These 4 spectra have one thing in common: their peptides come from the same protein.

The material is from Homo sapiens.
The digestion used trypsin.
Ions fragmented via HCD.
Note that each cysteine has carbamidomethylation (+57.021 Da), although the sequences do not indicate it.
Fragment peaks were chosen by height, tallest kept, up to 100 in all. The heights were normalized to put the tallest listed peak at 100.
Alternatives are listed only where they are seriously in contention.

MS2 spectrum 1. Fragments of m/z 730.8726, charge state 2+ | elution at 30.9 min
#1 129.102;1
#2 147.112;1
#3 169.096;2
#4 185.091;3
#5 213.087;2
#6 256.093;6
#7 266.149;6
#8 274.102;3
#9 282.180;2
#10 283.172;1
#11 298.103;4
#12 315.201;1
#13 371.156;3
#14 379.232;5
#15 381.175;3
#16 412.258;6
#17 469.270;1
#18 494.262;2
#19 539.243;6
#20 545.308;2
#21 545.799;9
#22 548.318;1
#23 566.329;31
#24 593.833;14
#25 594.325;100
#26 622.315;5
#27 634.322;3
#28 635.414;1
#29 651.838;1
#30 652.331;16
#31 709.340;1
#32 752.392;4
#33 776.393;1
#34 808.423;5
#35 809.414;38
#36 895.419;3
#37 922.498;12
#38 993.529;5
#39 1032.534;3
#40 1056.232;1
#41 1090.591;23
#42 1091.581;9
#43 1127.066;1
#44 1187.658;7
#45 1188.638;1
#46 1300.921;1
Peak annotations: 147.112 = y_1+; 315.201 = y_3+; 412.258 = y_4+; 469.270 = y_5+; 566.329 = y_6+; 752.392 = y_8+; 809.414 = y_9+; 922.498 = y_10+; 993.529 = y_11+; 1090.591 = y_12+; 545.799 = y_12++; 1187.658 = y_13+; 594.325 = y_13++; 651.838 = y_14++; 274.102 = b_3+; 371.156 = b_4+; 539.243 = b_6+; 652.331 = b_7+; 709.340 = b_8+; 895.419 = b_10+; 129.102 = y_1-H2O+; 256.093 = b_3-H2O+; 634.322 = b_7-H2O+; 169.096 = int PA; 185.091 = int DP-CO; 213.087 = int DP; 266.149 = int PPA; 282.180 = int PAI; 379.232 = int PPAI; 381.175 = int DPPA
Putative peptide: ASDPPAIGGQ[Deamidated]PGPPAK
Probability: 99%

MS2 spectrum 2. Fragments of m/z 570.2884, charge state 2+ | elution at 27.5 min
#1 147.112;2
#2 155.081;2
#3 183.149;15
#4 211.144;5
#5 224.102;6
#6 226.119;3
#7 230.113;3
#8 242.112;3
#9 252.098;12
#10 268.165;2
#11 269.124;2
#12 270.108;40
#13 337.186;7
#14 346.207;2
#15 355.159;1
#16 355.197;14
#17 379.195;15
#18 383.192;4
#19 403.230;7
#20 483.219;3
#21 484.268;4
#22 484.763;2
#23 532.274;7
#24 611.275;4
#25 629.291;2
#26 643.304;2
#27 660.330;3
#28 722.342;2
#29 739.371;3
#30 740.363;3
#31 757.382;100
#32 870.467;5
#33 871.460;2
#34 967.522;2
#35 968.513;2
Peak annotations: 147.112 = y_1+; 346.207 = y_3+; 403.230 = y_4+; 532.274 = y_5+; 660.330 = y_6+; 757.382 = y_7+; 379.195 = y_7++; 870.467 = y_8+; 967.522 = y_9+; 484.268 = y_9++; 270.108 = b_3+; 383.192 = b_4+; 643.304 = y_6-NH3+; 739.371 = y_7-H2O+; 740.363 = y_7-NH3+; 252.098 = b_3-H2O+; 242.112 = a_3+; 355.197 = a_4+; 155.081 = int GP; 183.149 = int PL-CO; 211.144 = int PL; 226.119 = int PQ; 268.165 = int GPL; 355.159 = int PQE; 483.219 = int PQEGA; 611.275 = int PQEGAQ
Putative peptide: N[Deamidated]GPLPQEGAQK
Probability: 99%

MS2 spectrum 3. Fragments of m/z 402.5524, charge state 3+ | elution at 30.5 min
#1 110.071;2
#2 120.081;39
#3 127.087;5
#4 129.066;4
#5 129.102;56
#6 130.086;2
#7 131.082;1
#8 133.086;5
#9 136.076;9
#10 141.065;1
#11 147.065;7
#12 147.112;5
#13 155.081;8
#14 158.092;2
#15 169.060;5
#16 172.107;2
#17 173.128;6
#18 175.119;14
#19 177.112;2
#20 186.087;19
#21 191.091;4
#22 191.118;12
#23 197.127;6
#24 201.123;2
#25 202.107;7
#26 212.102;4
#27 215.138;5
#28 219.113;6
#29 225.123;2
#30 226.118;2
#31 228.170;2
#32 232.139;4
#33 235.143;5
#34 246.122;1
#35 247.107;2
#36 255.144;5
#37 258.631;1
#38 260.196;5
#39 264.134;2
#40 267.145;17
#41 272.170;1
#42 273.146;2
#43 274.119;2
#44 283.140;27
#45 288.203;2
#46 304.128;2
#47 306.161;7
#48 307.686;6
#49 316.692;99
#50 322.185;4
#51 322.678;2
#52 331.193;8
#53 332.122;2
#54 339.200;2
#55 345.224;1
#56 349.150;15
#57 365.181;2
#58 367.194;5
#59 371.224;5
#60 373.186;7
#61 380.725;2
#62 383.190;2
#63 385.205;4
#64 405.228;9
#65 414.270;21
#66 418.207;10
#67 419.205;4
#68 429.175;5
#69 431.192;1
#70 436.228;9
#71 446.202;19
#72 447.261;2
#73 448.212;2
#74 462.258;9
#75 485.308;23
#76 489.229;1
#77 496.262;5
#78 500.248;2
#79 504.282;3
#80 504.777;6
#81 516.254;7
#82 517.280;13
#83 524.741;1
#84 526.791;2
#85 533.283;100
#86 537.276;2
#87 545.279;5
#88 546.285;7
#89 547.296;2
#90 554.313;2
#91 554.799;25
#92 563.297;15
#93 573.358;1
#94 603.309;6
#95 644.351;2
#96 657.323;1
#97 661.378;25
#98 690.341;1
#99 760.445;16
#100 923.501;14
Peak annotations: 175.119 = y_1+; 322.185 = y_2+; 436.228 = y_3+; 533.283 = y_4+; 267.145 = y_4++; 661.378 = y_5+; 331.193 = y_5++; 760.445 = y_6+; 380.725 = y_6++; 923.501 = y_7+; 462.258 = y_7++; 554.799 = y_9++; 155.081 = b_2+; 283.140 = b_3+; 446.202 = b_4+; 158.092 = y_1-NH3+; 419.205 = y_3-NH3+; 516.254 = y_4-NH3+; 258.631 = y_4-NH3++; 644.351 = y_5-NH3+; 322.678 = y_5-NH3++; 546.285 = y_9-NH3++; 429.175 = b_4-NH3+; 127.087 = a_2+; 255.144 = a_3+; 418.207 = a_4+; 186.087 = int GQ; 212.102 = int PN; 228.170 = int VK; 349.150 = int GQY; 120.081 = Imm-F; 136.076 = Imm-Y
Putative peptide: PGQYVKPNFR
Probability: 99%

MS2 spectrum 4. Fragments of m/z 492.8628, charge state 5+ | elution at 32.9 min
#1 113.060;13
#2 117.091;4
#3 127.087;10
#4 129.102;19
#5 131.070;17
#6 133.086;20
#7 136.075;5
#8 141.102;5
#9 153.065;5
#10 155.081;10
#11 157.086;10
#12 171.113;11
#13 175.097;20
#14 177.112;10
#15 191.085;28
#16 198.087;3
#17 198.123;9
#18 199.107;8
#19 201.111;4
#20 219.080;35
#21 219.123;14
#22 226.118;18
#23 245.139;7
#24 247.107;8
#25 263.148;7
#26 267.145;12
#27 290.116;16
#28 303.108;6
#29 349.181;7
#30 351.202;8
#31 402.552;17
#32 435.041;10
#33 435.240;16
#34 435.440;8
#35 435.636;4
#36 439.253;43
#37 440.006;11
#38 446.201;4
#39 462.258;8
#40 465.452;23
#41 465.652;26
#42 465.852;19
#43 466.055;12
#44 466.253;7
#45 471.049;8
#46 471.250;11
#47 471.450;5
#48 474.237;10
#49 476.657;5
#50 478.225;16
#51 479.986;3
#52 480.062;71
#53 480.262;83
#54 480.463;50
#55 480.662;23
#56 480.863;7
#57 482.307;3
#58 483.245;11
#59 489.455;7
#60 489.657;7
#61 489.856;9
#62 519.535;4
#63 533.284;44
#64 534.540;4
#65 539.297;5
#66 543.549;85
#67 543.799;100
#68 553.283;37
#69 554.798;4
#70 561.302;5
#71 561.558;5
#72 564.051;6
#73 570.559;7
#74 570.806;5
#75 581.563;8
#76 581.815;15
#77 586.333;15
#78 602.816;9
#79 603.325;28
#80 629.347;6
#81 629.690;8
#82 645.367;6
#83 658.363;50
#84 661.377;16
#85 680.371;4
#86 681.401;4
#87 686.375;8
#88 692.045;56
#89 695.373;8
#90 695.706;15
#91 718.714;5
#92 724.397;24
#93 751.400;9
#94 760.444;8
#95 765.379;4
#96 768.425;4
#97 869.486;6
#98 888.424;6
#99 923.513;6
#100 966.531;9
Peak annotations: 533.284 = y_4+; 267.145 = y_4++; 661.377 = y_5+; 760.444 = y_6+; 923.513 = y_7+; 462.258 = y_7++; 554.798 = y_9++; 603.325 = y_10++; 402.552 = y_10+++; 586.333 = y_15+++; 629.347 = y_16+++; 658.363 = y_17+++; 692.045 = y_18+++; 724.397 = y_19+++; 435.041 = y_19^5; 219.080 = b_2+; 290.116 = b_3+; 155.081 = b_2-CH4SO+; 226.118 = b_3-CH4SO+; 191.085 = a_2+; 480.062 = precursor-CH4SO^5; 489.455 = precursor-NH3^5; 446.201 = int PGQY; 136.075 = Imm-Y; 435.240 = y_19^5 isotope; 435.440 = y_19^5 2nd isotope; 435.636 = y_19^5 3rd isotope; 480.262 = precursor-CH4SO^5 isotope; 480.463 = precursor-CH4SO^5 2nd isotope; 480.662 = precursor-CH4SO^5 3rd isotope; 489.657 = precursor-NH3^5 isotope; 489.856 = precursor-NH3^5 2nd isotope
Putative peptide: M[Oxidation]AAPTSEGRPLKPGQYVKPNFR
Probability: 99%

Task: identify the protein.
Protein Daple (CCDC88C, Q9P219).